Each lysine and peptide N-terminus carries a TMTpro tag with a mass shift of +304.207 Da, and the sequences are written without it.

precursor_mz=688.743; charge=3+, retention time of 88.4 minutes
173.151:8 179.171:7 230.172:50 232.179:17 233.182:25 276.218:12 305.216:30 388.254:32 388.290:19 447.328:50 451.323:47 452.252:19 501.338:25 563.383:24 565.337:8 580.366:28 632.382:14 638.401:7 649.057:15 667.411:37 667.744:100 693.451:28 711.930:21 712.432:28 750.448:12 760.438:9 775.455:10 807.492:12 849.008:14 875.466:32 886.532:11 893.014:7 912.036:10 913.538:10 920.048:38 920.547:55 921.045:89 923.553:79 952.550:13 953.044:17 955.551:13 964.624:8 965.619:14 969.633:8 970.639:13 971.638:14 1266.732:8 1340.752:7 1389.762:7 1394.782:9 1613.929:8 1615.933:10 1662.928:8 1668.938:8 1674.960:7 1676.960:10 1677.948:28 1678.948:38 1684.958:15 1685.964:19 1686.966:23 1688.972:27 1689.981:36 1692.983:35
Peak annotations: 451.323 is y1 +K | 580.366 is y2 +E | 693.451 is y3 +L | 563.383 is y4++ +K | 750.448 is y7++ +MQD | 452.252 is b1 +M[+15.9949] | 565.337 is b2 +I | 501.338 is b2-CH4SO | 632.382 is b3-CH4SO | 760.438 is b4-CH4SO | 875.466 is b5-CH4SO | 667.411 is prec-CH4SO+++ | 305.216 is whole tag
Top hit: M[+15.9949]IMQDKLEK
Match confidence: 0.90
Close rivals: none
Mods: oxidation on M1
Calculated monoisotopic mass: 2063.1941 Da
Matched intensity: 22%
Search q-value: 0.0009
Precursor neutral mass: 2063.207 Da
Order taken from the database: M3-D5

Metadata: The sample originates from Mus musculus. The sample: run type: fraction series; material: hippocampus; fraction: 14. For digestion, trypsin was used. Mass spectrometer Orbitrap Exploris 480, fragmentation HCD.